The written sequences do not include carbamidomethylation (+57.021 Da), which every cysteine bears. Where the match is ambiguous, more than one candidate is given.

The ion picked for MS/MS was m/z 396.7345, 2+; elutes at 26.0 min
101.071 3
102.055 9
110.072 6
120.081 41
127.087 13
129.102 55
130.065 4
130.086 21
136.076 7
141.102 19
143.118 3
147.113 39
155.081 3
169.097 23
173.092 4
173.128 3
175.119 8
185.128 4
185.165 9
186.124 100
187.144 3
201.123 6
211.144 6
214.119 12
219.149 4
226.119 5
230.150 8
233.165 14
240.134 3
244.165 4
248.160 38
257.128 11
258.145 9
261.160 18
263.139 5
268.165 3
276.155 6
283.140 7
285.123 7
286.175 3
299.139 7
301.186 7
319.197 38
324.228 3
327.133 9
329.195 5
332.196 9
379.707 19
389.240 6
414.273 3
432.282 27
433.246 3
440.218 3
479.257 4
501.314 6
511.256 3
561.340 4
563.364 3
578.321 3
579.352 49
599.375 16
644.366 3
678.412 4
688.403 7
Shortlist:
* NVFLATK: 99%
Mods: none
Chemical formula: C37H61N9O10
Error: +0.4 ppm
Intensity explained: 64%
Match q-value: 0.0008
Matched peaks:
120.081: immonium F
129.102: y1-H2O+
130.086: y1-NH3+
147.113: y1+
155.081: AT-H2O internal
173.092: AT internal
185.128: LA internal
186.124: a2+
214.119: b2+
230.150: y2-H2O+
233.165: FL-CO internal
248.160: y2+
261.160: FL internal
268.165: LAT-H2O internal
286.175: LAT internal
301.186: y3-H2O+
319.197: y3+
332.196: FLA internal
414.273: y4-H2O+
432.282: y4+
433.246: FLAT internal
561.340: y5-H2O+
579.352: y5+
678.412: y6+

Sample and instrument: The digest was prepared with trypsin. Mass spectrometer: Q Exactive HF-X.